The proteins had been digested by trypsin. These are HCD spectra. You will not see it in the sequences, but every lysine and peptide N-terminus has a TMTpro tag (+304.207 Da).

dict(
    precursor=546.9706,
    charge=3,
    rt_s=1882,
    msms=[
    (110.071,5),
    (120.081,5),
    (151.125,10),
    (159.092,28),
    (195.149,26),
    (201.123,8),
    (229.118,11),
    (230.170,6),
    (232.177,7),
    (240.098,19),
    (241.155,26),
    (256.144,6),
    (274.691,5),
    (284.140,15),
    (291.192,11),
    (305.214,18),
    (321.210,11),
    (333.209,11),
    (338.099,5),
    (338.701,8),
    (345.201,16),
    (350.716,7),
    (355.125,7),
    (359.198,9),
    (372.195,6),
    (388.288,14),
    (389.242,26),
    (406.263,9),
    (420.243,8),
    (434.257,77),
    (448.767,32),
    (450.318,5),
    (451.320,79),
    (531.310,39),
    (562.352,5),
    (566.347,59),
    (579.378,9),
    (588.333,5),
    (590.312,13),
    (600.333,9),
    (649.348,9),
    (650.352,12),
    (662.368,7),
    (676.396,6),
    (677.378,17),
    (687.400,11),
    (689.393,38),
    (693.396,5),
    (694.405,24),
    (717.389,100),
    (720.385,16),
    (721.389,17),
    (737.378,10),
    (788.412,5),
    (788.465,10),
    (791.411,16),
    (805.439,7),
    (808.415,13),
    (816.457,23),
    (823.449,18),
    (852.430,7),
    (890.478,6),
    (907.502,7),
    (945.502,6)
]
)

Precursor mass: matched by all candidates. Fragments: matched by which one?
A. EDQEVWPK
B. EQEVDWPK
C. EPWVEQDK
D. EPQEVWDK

C, namely EPWVEQDK. Count the b and y ions that match: 3 for A, 3 for B, 9 for C and 5 for D.

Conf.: confident
Peak identities: 159.092 [immonium W]; 201.123 [internal VE-CO]; 229.118 [internal VE]; 256.144 [internal PW-CO]; 284.140 [internal PW]; 305.214 [intact tag]; 338.701 [y3-H2O 2+]; 406.263 [a1]; 434.257 [b1]; 451.320 [y1]; 531.310 [b2]; 566.347 [y2]; 676.396 [y3-H2O]; 677.378 [y3-NH3]; 689.393 [a3]; 694.405 [y3]; 717.389 [b3]; 788.465 [a4]; 805.439 [y4-H2O]; 816.457 [b4]; 823.449 [y4]; 945.502 [b5]